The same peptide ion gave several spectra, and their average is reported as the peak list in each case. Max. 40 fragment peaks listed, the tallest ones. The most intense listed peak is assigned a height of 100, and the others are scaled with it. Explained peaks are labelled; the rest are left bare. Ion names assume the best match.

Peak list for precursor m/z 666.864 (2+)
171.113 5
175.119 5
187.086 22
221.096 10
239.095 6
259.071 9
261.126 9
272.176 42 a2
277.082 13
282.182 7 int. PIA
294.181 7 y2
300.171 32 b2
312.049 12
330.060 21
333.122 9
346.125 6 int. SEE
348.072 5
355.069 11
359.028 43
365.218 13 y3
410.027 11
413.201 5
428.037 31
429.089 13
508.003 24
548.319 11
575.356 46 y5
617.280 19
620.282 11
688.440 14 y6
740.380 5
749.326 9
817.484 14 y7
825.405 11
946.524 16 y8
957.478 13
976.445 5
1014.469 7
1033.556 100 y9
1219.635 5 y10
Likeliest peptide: LWSEELPIAFK (confidence 0.99)
Modified residues: none
Molecular formula: C65H97N13O17
Bond coverage: 8 of 10
Protein's organism: Escherichia coli
Order not fixed by the main ion series: P7-I8, F10-K11

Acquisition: Sampled organism(s): Escherichia coli. The fragmentation method was HCD.